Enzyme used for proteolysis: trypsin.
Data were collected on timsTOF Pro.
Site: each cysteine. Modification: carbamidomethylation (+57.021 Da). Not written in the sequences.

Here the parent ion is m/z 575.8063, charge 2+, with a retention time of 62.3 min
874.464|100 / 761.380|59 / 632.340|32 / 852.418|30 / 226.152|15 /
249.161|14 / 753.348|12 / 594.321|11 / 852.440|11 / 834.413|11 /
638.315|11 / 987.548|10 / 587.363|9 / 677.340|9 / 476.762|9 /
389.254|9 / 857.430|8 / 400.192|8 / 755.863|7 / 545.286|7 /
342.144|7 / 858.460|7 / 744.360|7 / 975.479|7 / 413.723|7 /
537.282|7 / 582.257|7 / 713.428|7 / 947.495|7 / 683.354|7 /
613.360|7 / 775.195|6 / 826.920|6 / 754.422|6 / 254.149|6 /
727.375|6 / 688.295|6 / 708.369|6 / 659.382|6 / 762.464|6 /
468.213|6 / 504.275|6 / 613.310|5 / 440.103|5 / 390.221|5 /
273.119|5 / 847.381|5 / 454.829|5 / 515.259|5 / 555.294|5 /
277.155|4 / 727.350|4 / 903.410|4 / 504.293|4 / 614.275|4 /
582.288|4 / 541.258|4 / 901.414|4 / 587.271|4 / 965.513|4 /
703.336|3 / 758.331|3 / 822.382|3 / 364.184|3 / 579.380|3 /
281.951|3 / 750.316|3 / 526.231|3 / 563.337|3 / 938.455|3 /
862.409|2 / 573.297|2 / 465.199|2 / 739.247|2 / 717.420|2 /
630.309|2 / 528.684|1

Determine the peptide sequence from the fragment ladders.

The precursor is at m/z 575.8063, its charge is 2+, and its neutral mass is 1149.598 Da.

Stepping through the y ions from the C-terminus, beginning from water plus a proton (19.018):
y(n) 389.254: +370.236 = unidentified residues
y(n) 504.275: +115.021 = D
y(n) 632.340: +128.065 = Q
y(n) 761.380: +129.040 = E
y(n) 874.464: +113.084 = L/I
y(n) 987.548: +113.084 = L/I
Gap between the last y ion and the whole peptide (MH+): 163.06 = Y

Reading, N- to C-terminus: YLLEQD<gap 370.236> (unresolved stretches are given as masses). L = Leu or Ile.

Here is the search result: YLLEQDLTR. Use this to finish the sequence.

- LTR: calculated 370.233, observed 370.236
Calculated mass 1149.603 Da; observed 1149.598 Da.

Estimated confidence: very high, 99%
Labelled peaks:
ion	m/z
a2	249.161
b2	277.155
y3	389.254
y4	504.275
b5-NH3	630.309
y5	632.340
b6-H2O	744.360
y6	761.380
y7	874.464
y8	987.548